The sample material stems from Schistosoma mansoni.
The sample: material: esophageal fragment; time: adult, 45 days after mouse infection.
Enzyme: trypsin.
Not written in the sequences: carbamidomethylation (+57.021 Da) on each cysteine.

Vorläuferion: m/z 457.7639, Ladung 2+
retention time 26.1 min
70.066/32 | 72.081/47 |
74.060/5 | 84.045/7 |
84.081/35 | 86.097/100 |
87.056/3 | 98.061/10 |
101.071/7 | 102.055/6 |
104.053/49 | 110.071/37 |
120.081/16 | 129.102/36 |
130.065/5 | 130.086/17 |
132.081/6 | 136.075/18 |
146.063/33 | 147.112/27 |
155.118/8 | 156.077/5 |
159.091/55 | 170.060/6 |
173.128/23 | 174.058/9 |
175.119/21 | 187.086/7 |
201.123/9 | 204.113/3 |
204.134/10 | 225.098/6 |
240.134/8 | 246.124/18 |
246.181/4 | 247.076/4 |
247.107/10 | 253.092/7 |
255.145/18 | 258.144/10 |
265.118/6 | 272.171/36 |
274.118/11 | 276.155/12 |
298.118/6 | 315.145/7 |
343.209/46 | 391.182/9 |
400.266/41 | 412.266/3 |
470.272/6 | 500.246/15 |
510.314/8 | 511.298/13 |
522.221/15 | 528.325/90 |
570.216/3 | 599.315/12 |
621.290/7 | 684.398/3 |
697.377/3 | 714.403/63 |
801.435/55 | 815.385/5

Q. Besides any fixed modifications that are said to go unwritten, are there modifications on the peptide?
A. No, none.

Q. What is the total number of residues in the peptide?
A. It has 7 residues.

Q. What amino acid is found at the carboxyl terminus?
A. Arginine, i.e. R.

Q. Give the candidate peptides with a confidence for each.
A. LSWQKPR (99%)

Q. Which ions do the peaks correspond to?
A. 70.066 is Imm-P; 84.045 is Imm-Q-NH3; 84.081 is Imm-K-NH3; 86.097 is Imm-L/I; 101.071 is Imm-Q; 159.091 is Imm-W; 173.128 is a_2; 175.119 is y_1; 201.123 is b_2; 246.124 is SW-CO internal; 255.145 is y_2-NH3; 272.171 is y_2; 274.118 is SW internal; 315.145 is WQ internal; 400.266 is y_3; 510.314 is y_4-H2O; 511.298 is y_4-NH3; 528.325 is y_4; 697.377 is y_5-NH3; 714.403 is y_5; 801.435 is y_6

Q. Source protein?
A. non-specific serine/threonine protein kinase (A0A5K4ELN3), residues 2887 to 2893; number of other genes with the same peptide: 1.

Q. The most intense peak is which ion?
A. The ion observed at m/z 86.097 is Imm-L/I. It represents the immonium ion of leucine or isoleucine.

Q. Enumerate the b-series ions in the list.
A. b2.